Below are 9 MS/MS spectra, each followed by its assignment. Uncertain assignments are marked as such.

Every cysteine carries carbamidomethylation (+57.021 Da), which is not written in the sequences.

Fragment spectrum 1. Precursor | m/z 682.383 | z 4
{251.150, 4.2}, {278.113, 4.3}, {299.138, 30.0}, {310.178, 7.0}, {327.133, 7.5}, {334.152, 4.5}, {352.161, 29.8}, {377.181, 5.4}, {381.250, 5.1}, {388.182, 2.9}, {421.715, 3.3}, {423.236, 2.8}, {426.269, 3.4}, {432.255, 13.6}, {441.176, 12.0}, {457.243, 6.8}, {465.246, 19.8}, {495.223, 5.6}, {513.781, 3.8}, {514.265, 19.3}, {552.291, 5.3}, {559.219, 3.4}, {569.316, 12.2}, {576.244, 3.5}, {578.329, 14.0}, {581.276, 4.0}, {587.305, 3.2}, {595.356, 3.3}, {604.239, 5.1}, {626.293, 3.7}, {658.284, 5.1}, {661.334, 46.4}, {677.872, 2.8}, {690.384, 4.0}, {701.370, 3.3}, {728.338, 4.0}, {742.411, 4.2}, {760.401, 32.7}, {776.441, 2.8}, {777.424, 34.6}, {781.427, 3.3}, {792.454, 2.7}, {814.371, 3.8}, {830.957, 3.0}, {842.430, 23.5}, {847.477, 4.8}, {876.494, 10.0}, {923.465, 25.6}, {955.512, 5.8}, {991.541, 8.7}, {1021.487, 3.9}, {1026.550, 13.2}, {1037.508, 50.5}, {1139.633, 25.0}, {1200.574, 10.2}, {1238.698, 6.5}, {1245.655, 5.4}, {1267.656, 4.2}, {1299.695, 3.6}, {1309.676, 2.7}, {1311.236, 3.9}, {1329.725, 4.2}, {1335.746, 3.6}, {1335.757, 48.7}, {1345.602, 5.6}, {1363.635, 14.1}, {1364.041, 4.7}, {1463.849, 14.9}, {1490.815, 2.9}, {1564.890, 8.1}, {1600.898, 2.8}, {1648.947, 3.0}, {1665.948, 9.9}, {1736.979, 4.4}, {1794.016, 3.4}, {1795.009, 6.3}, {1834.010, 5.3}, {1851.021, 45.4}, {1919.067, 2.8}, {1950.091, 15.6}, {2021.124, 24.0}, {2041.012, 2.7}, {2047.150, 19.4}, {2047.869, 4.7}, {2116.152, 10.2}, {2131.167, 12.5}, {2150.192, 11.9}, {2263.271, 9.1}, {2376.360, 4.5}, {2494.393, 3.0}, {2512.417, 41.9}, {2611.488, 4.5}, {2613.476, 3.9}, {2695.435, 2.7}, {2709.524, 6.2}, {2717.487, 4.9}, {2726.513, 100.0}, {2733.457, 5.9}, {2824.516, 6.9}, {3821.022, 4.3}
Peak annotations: 432.255 y4, 569.316 y5 +H, 842.430 y7 +CL, 421.715 y7^2+, 955.512 y8 +L, 1026.550 y9 +A, 513.781 y9^2+, 1139.633 y10 +L, 1238.698 y11 +V, 1335.757 y12 +P, 1463.849 y13 +K, 1564.890 y14 +T, 1665.948 y15 +T, 1736.979 y16 +A, 1794.016 y17 +G, 1851.021 y18 +G, 1950.091 y19 +V, 2021.124 y20 +A, 792.454 y23^3+ +LLQ, 2512.417 y24 +H, 2611.488 y25 +V, 352.161 b3 +DVH, 465.246 b4 +L, 578.329 b5 +L, 777.424 b7 +QA, 876.494 b8 +V, 552.291 y5-NH3, 1834.010 y18-NH3, 2131.167 y21-H2O, 2494.393 y24-H2O, 334.152 b3-H2O, 760.401 b7-NH3, 1245.655 b13-H2O, 677.872 precursor-H2O^4+, 2726.513 precursor, 251.150 int HL, 381.250 int PVLA, 426.269 int LLQA, 1795.009 y17 iso1
Peptide: DVHLLQAVGGATTKPVLALCLHGTVR
Chance of being right: 99%
Next best: nothing close
PTMs: only the fixed ones
Protein: CST complex subunit CTC1 (Ctc1, Q5SUQ9)
Species: Mus musculus

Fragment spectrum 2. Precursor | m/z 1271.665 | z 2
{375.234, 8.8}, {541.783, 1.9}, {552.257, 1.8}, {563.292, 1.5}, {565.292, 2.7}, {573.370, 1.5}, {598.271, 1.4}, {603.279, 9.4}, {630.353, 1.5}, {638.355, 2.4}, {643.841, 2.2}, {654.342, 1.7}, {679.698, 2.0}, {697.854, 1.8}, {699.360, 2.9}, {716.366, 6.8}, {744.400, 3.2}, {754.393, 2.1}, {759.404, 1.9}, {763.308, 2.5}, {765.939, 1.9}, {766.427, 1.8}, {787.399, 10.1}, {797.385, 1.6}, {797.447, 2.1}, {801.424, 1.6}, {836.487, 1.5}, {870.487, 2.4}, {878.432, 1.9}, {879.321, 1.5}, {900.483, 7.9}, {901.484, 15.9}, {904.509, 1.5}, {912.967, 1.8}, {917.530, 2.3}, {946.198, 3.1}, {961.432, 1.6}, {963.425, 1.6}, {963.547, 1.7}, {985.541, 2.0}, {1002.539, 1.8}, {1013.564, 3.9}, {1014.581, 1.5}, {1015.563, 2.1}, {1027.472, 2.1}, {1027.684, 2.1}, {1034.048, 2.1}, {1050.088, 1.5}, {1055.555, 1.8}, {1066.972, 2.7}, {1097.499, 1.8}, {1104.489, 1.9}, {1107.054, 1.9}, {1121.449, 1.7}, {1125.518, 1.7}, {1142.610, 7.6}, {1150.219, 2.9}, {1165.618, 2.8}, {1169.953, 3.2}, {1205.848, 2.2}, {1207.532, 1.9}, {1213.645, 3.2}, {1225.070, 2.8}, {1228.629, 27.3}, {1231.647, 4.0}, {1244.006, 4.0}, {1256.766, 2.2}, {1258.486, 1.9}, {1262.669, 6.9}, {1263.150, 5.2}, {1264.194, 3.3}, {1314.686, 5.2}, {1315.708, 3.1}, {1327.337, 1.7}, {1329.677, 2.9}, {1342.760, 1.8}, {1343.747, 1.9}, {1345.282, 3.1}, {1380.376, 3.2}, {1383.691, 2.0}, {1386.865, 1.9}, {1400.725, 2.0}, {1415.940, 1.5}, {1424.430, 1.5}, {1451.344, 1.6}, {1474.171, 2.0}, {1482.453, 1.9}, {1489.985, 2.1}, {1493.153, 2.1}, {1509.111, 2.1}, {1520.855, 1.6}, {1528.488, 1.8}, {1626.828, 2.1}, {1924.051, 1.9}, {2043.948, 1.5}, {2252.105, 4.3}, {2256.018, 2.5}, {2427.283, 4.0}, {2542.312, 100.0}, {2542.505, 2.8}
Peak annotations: 375.234 y3 +SLR, 573.370 y5 +VV, 901.484 y8 +PAC, 1002.539 y9 +T, 1228.629 y11 +PE, 1329.677 y12 +T, 1400.725 y13 +A, 603.279 b6, 716.366 b7 +I, 787.399 b8 +A, 900.483 b9 +L, 1013.564 b10 +L, 1142.610 b11 +E, 1213.645 b12 +A, 1314.686 b13 +T, 1383.691 y13-NH3, 836.487 b9-CH4SO, 759.404 a8, 1263.150 precursor-NH3^2+, 2542.312 precursor
Peptide: M(ox)GVEAVIALLEATPETPACVVSLR
Chance of being right: 99%
Next best: nothing close
PTMs: oxidation on M1
Protein: ATP-dependent 6-phosphofructokinase, platelet type (Pfkp, Q9WUA3)
Species: Mus musculus

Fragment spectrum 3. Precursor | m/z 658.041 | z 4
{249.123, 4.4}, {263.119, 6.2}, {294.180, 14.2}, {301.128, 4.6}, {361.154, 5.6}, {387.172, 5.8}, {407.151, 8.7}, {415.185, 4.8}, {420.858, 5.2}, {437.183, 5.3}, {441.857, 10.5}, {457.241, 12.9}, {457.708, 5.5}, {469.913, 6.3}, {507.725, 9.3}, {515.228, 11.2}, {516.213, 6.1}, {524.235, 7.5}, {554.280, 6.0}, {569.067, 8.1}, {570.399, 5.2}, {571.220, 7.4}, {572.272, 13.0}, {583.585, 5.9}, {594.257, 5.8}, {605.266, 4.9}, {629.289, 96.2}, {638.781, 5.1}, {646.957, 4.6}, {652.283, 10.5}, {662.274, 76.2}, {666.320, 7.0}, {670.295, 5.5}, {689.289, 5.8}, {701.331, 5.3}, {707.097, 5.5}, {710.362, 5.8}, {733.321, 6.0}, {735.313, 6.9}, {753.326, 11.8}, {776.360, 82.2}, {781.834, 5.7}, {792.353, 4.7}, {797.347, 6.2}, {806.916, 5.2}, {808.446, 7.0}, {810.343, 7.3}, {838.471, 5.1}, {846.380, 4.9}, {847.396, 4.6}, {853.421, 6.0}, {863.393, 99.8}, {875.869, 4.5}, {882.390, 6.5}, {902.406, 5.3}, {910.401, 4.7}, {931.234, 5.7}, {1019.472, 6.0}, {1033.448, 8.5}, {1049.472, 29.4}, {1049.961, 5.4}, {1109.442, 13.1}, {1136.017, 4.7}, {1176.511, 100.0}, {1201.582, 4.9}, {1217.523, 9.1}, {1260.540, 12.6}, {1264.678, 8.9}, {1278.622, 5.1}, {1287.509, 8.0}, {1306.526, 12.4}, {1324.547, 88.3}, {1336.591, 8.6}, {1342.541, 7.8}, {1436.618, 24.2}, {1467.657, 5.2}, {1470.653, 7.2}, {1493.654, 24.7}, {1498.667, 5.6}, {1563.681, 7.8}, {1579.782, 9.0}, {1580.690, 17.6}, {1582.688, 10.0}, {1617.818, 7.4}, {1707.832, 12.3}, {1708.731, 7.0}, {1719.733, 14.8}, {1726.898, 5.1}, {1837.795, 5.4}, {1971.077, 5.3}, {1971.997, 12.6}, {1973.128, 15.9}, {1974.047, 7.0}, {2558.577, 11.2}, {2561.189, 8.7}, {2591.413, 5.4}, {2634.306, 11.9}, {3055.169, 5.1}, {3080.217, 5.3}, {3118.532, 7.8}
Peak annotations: 294.180 y2 +FK, 457.241 y3 +Y, 572.272 y4 +D, 629.289 y5 +G, 776.360 y6 +F, 863.393 y7 +S, 1049.472 y8 +W, 1582.688 y13, 515.228 b4, 652.283 b5 +H, 753.326 b6 +T, 524.235 b8^2+ +FF, 1176.511 b9 +E, 662.274 b10^2+ +M(ox), 441.857 b10^3+, 1436.618 b11 +L, 1493.654 b12 +G, 1580.690 b13 +S, 846.380 y7-NH3, 735.313 b6-H2O, 882.390 b7-H2O, 781.834 b13-H2O^2+, 249.123 int TF, 301.128 int YH, 571.220 int FFEM(ox)
Peptide: DVYHHTFFEM(ox)LGSWSFGDYFK
Chance of being right: 99%
Next best: nothing close
PTMs: oxidation on M10
Protein: Alanine--tRNA ligase, cytoplasmic (Aars1, Q8BGQ7)
Species: Mus musculus

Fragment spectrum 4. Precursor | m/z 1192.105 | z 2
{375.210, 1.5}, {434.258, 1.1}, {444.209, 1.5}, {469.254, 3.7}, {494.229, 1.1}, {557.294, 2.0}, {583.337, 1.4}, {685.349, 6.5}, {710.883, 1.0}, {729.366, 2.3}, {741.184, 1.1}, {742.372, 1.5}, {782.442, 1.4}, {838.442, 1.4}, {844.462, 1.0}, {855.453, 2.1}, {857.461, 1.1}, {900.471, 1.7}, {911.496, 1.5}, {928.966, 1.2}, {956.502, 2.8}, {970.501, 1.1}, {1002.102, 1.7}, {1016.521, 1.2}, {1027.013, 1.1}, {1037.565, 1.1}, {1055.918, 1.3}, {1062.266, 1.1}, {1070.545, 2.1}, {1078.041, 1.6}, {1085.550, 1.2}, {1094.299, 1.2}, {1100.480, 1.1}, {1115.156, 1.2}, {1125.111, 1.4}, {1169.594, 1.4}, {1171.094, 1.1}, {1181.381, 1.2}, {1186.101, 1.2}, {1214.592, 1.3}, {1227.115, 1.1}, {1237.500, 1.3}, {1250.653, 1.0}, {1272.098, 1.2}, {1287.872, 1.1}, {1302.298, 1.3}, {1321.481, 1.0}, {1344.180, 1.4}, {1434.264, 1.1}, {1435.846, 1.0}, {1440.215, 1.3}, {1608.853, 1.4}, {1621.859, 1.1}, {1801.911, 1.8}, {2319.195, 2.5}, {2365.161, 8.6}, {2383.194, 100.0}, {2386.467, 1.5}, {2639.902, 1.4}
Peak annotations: 469.254 y3 +FFR, 729.366 y5 +M(ox)I, 1070.545 y8 +NNL, 1169.594 y9 +V, 970.501 y16^2+, 444.209 b4, 557.294 b5 +L, 685.349 b6 +Q, 742.372 b7 +G, 855.453 b8 +L, 956.502 b9 +T, 1085.550 b10 +E, 1214.592 b11 +E, 838.442 b8-NH3, 2383.194 precursor
Peptide: LSNELQGLTEEVNNLM(ox)IFFR
Chance of being right: 99%
Next best: nothing close
PTMs: oxidation on M16
Protein: HAUS augmin-like complex subunit 3 (Haus3, Q8QZX2)
Species: Mus musculus

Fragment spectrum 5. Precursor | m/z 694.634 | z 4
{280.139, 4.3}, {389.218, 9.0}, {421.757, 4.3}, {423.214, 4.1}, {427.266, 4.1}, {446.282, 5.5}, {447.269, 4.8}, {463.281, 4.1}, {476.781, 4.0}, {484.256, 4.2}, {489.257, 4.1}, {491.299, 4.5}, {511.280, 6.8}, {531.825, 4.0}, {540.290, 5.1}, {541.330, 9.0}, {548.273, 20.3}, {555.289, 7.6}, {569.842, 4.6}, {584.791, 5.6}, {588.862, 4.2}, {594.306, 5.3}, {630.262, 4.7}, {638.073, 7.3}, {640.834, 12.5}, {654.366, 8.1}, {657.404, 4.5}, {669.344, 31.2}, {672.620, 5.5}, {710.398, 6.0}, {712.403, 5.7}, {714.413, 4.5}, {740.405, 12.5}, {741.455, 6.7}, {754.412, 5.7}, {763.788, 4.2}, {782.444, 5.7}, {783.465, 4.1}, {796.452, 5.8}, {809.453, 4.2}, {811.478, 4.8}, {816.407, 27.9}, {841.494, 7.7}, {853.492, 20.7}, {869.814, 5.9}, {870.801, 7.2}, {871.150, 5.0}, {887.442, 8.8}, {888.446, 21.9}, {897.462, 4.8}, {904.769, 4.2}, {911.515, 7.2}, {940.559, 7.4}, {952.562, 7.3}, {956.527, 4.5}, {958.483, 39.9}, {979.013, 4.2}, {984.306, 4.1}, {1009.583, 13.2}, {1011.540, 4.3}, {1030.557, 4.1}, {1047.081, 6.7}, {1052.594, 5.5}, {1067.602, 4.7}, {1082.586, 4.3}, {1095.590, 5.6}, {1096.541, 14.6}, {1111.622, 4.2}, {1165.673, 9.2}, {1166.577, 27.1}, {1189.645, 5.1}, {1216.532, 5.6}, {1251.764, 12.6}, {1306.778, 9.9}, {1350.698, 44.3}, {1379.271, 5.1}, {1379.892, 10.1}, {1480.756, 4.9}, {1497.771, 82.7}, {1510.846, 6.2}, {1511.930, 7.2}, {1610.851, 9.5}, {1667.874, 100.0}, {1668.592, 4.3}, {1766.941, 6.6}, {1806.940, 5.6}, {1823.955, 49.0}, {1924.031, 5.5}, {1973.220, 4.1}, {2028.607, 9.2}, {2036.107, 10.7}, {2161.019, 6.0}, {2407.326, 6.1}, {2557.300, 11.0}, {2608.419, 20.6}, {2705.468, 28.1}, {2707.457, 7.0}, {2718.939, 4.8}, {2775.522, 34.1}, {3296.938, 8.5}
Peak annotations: 511.280 y4, 669.344 y6 +SA, 816.407 y7 +F, 887.442 y8 +A, 958.483 y9 +A, 548.273 y10^2+ +H, 1166.577 y11 +A, 1350.698 y13 +AL, 1497.771 y14 +F, 1610.851 y15 +L, 1667.874 y16 +G, 1766.941 y17 +V, 1823.955 y18 +G, 2036.107 y20 +LV, 1047.081 y21^2+ +G, 2407.326 y23 +WK, 869.814 y25^3+ +SL, 555.289 b5, 740.405 b7 +KG, 853.492 b8 +L, 952.562 b9 +V, 476.781 b9^2+, 1009.583 b10 +G, 1165.673 b12 +VG, 423.214 y3-NH3, 1480.756 y14-NH3, 1806.940 y18-NH3, 2775.522 precursor, 280.139 int AHA, 389.218 int GLFA, 484.256 int PSLW
Peptide: APSLWKGLVGVGLFALAHAAFSAAQHR
Chance of being right: 99%
Next best: nothing close
PTMs: none
Protein: ER membrane protein complex subunit 5 (Mmgt1, Q8K273)
Species: Mus musculus

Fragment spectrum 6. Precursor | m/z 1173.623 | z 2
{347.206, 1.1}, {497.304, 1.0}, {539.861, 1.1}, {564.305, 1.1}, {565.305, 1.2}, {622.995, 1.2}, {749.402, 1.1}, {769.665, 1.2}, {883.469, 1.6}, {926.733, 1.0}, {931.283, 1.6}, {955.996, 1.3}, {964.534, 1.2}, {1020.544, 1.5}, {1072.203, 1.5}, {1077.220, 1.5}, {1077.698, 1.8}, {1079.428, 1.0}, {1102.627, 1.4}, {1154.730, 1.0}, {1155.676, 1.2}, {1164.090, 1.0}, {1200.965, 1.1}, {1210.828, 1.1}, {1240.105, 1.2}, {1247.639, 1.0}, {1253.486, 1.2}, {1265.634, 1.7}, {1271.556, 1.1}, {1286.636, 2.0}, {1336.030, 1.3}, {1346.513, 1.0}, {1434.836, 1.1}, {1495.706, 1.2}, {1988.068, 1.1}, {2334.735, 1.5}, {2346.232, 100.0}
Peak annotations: 1020.544 y9, 883.469 b8, 2346.232 precursor
Peptide: FHLADSLVTGITALNGIEGVYR
Chance of being right: 60%
Next best: nothing close

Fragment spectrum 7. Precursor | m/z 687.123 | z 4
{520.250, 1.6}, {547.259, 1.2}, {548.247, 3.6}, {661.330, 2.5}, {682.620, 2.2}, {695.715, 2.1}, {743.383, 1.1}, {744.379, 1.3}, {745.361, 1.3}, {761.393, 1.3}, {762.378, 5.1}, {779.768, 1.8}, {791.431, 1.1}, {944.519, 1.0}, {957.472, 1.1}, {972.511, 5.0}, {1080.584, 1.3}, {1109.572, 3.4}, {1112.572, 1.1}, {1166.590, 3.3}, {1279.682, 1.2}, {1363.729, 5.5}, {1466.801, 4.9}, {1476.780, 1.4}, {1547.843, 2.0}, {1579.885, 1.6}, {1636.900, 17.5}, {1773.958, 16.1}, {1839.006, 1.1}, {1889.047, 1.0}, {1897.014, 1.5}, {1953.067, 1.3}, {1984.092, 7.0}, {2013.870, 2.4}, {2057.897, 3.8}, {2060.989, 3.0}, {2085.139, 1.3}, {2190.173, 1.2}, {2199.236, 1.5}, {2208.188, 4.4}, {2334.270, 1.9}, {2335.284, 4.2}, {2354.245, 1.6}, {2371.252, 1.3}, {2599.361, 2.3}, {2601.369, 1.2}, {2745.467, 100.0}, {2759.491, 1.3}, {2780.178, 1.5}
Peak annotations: 1112.572 y9, 1466.801 y12 +LQL, 1579.885 y13 +I, 1636.900 y14 +G, 1773.958 y15 +H, 1984.092 y17 +PL, 2085.139 y18 +T, 695.715 y18^3+, 2335.284 y20 +HL, 548.247 b5, 661.330 b6 +L, 762.378 b7 +T, 972.511 b9 +PL, 1109.572 b10 +H, 1166.590 b11 +G, 1279.682 b12 +I, 2208.188 b20, 2371.252 b21 +Y, 2599.361 b23 +LD, 2190.173 b20-H2O, 2354.245 b21-NH3, 520.250 a5, 944.519 a9, 682.620 precursor-H2O^4+, 2745.467 precursor
Peptide: (pyro)-QGELHLTPLHGILQLRPSFSYLDK
Chance of being right: 99%
Next best: nothing close
PTMs: cyclisation to pyroglutamate on the N-terminus
Protein: DNA-directed RNA polymerase III subunit RPC5 (Polr3e, Q9CZT4)
Species: Mus musculus

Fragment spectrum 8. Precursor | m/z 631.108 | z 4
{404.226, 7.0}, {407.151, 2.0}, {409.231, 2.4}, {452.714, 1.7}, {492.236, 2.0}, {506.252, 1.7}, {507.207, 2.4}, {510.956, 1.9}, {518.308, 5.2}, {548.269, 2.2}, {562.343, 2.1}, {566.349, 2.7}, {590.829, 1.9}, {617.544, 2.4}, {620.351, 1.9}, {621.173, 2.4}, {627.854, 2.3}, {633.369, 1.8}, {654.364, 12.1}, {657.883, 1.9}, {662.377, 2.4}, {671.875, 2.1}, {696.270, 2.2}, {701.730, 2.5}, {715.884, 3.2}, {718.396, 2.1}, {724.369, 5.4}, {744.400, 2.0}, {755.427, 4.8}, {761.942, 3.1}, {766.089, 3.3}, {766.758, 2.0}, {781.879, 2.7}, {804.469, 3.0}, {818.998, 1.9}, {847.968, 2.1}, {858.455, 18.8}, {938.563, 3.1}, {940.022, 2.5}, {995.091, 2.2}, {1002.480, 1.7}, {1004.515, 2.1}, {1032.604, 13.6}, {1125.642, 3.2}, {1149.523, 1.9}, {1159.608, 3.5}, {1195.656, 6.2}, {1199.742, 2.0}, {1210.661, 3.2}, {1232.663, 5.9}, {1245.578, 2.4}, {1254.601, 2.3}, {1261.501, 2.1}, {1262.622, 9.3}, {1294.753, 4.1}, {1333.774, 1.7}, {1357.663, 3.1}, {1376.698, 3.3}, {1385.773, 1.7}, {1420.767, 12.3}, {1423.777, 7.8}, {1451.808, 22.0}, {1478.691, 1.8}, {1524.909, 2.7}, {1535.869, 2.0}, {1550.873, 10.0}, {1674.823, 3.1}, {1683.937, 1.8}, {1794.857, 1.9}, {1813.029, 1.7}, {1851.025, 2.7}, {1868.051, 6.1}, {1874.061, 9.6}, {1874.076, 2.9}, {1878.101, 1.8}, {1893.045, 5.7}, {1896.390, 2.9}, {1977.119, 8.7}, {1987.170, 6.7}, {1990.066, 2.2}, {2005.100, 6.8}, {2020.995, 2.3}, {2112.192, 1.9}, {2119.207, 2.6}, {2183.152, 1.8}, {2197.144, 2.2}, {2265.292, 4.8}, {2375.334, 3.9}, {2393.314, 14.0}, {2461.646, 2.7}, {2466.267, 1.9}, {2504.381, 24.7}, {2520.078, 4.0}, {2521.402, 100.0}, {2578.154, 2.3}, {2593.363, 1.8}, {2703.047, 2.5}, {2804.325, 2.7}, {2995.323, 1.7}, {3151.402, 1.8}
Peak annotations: 404.226 y4, 654.364 y6 +HL, 858.455 y8 +FG, 1874.076 y17, 1987.170 y18 +I, 755.427 y20^3+ +YN, 2393.314 y21 +E, 1210.661 b10, 662.377 b11^2+ +L, 1451.808 b12 +Q, 1550.873 b13 +V, 1868.051 b16 +IFG, 2005.100 b17 +H, 590.829 y11-H2O^2+, 1851.025 b16-NH3, 1977.119 a17, 2521.402 precursor, 407.151 int EYN
Peptide: KEYNIGVLRHLQVIFGHLAASR
Chance of being right: 99%
Next best: nothing close
PTMs: none
Protein: Ubiquitin carboxyl-terminal hydrolase 9X (Usp9x, P70398)
Species: Mus musculus

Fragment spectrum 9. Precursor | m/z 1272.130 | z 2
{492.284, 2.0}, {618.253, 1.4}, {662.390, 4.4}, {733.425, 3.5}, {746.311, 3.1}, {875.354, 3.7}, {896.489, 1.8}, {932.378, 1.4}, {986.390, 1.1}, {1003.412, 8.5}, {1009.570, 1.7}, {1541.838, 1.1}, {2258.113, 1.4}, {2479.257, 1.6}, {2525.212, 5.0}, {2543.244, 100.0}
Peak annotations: 492.284 y4, 662.390 y6 +GI, 733.425 y7 +A, 896.489 y8 +Y, 1009.570 y9 +L, 2258.113 y21, 618.253 b6, 746.311 b7 +Q, 875.354 b8 +E, 932.378 b9 +G, 1003.412 b10 +A, 986.390 b10-NH3, 2543.244 precursor
Peptide: AVDGM(ox)QQEGAPYTGILYAGIMLTK
Chance of being right: 90%
Next best: nothing close
PTMs: oxidation on M5
Protein: Trifunctional purine biosynthetic protein adenosine-3 (Gart, Q64737)
Species: Mus musculus

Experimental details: The sample under study is from Mus musculus. The study examines the role of Lima1 in mouse embryos and pluripotent stem cells, including its control by the naive pluripotency circuit and its function in membrane blebbing and mitochondrial energetics. This proteomics dataset identifies potential Lima1 interactors by proximity-dependent biotinylation followed by enrichment of biotinylated peptides. The sample was digested using trypsin. Spectra were acquired on timsTOF Pro. Charge deconvolution was applied to those fragments whose charge was readable.